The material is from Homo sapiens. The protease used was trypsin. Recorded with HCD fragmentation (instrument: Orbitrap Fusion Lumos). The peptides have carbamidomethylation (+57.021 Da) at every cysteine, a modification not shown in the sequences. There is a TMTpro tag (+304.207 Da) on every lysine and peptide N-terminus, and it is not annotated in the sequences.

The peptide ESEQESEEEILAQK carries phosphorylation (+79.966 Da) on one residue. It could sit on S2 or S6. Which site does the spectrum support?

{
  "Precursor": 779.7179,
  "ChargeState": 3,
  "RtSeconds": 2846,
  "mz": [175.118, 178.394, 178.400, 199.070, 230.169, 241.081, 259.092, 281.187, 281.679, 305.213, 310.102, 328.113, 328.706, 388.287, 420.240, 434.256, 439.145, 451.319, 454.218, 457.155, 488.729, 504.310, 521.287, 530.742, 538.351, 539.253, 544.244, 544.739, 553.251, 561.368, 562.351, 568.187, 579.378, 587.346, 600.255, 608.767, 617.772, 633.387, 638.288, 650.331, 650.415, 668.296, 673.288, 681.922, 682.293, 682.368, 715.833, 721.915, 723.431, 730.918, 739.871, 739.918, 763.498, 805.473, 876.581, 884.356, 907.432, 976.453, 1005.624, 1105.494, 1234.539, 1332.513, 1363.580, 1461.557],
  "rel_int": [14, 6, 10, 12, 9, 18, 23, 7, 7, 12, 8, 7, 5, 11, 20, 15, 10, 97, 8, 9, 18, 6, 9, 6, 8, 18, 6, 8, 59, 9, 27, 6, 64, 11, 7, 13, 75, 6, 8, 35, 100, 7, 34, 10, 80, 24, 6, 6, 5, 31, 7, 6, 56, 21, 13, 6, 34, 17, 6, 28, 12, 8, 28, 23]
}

Localized to S6: ESEQES(ph)EEEILAQK. Compatible with b2 at 521.287, b3 at 650.331 and b5 at 907.432: S6. Not compatible: S2.

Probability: 99%
Interpreted peaks:
- 451.32: y1
- 579.38: y2
- 650.42: y3
- 763.50: y4
- 876.58: y5
- 1005.62: y6
- 434.26: b1
- 521.29: b2
- 650.33: b3
- 907.43: b5
- 1332.51: b8
- 1461.56: b9
- 561.37: y2-H2O
- 562.35: y2-NH3
- 281.68: y2-NH3 2+
- 633.39: y3-NH3
- 976.45: b6-H3PO4
- 1105.49: b7-H3PO4
- 1234.54: b8-H3PO4
- 1363.58: b9-H3PO4
- 241.08: int EE-H2O
- 259.09: int EE
- 305.21: cleaved tag